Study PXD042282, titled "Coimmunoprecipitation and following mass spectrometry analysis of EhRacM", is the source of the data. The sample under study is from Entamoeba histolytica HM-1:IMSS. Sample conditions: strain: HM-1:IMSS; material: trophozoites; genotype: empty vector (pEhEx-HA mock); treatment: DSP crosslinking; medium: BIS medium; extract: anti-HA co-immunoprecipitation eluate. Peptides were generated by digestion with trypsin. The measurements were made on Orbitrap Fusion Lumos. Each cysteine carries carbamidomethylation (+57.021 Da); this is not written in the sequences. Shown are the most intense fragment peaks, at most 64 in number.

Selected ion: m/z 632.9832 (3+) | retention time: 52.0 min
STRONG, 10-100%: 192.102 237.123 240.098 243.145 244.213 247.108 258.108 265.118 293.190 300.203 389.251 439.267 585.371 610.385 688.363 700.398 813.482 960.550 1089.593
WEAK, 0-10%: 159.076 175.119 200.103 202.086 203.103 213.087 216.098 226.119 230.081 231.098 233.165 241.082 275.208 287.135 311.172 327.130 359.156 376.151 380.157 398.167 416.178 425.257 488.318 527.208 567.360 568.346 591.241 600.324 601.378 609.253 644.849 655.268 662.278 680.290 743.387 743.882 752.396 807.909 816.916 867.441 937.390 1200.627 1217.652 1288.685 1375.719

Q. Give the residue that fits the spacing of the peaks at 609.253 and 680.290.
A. For a gap of 71.037, the match is alanine (A), with residue mass 71.037.

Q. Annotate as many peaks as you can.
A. 275.21 y2 +KK | 389.25 y3 +N | 488.32 y4 +V | 585.37 y5 +P | 293.19 y5^2 | 700.40 y6 +D | 813.48 y7 +I | 960.55 y8 +F | 1089.59 y9 +E | 1217.65 y10 +Q | 1288.69 y11 +A | 644.85 y11^2 | 1375.72 y12 +S | 688.36 y12^2 | 752.40 y13^2 +Q | 816.92 y14^2 +E | 867.44 y15^2 +T | 265.12 b2 +YT | 609.25 b5 +EQS | 680.29 b6 +A | 937.39 b8 +QE | 568.35 y5-NH3 | 1200.63 y10-NH3 | 600.32 y10-H2O^2 | 743.39 y13-H2O^2 | 743.88 y13-NH3^2 | 807.91 y14-H2O^2 | 247.11 b2-H2O | 376.15 b3-H2O | 591.24 b5-H2O | 662.28 b6-H2O | 237.12 a2 | 159.08 SA internal | 200.10 AQ internal | 203.10 TE-CO internal | 213.09 DP internal | 216.10 QS internal | 231.10 TE internal | 240.10 EQ-H2O internal | 243.15 NK internal | 258.11 EQ internal | 287.14 QSA internal | 311.17 PVN internal | 359.16 TEQ internal | 416.18 EQSA internal | 439.27 PVNK internal

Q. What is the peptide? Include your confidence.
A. YTEQSAQEFIDPVNKK
Conf.: very strong, 99%
Also possible: none close

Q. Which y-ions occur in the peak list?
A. y2, y3, y4, y5, y6, y7, y8, y9, y10, y11, y12, y13, y14 and y15.